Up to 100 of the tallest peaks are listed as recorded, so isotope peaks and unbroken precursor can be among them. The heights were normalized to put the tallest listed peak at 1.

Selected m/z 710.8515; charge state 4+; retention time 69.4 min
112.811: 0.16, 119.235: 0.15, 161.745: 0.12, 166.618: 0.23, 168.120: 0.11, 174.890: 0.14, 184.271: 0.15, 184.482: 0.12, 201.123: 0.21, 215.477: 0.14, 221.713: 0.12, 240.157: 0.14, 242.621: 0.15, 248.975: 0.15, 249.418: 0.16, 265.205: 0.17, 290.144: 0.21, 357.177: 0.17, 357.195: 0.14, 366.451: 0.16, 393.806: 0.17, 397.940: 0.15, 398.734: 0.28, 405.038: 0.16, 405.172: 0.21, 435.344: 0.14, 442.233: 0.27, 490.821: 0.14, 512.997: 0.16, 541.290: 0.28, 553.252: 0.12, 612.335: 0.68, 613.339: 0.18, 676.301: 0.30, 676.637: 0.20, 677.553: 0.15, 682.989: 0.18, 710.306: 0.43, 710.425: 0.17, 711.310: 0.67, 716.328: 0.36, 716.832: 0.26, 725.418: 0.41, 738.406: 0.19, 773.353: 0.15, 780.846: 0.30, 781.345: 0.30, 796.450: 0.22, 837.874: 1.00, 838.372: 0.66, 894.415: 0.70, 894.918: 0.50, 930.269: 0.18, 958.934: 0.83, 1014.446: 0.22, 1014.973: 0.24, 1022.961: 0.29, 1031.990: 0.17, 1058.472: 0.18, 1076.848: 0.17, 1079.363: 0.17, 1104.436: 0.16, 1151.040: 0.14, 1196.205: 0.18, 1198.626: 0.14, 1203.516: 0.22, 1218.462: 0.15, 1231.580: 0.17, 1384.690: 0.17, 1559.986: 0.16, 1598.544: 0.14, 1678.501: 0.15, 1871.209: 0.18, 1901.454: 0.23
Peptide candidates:
* VEQIAAIAQELNELDYHDAVNVN[Deamidated]DR (confident)
Modifications: deamidation on N23
Calculated monoisotopic mass: 2839.3624 Da
Precursor error: +5.1 ppm
Protein: Alpha-actinin-2 (ACTN2, P35609)
Location: 458-482
Species: Homo sapiens
Observed mass: 2839.377 Da
Stretches of unproven order: V1-Q3, I4-A5, L14-D15, Y16-V22, D24-R25
Fragment ions:
  290.144 y2
  405.172 y3
  1203.516 y10
  716.328 y12(2+)
  780.846 y13(2+)
  837.874 y14(2+)
  894.415 y15(2+)
  958.934 y16(2+)
  1022.961 y17(2+)
  1058.472 y18(2+)
  357.177 b3
  541.290 b5
  612.335 b6
  725.418 b7
  796.450 b8
  1014.446 y17-17(2+)
  201.123 a2
  613.339 b6 13C
  716.832 y12(2+) 13C
  781.345 y13(2+) 13C
  838.372 y14(2+) 13C
  894.918 y15(2+) 13C

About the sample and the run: Taxonomy: Homo sapiens. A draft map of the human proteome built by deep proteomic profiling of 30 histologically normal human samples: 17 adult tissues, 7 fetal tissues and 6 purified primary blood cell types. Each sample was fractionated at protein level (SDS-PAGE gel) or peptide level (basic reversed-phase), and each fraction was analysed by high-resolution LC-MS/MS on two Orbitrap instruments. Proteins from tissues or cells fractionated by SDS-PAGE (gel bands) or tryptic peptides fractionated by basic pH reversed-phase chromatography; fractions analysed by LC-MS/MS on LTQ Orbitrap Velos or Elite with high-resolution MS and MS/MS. Recorded for this sample: clinical group: histologically normal; time: adult; material: heart; extract: basic reversed-phase peptide fractionation; method: basic reversed-phase fractionation, LTQ Orbitrap Velos; fraction: 06. Proteolytic enzyme: trypsin. Spectra were acquired by HCD fragmentation.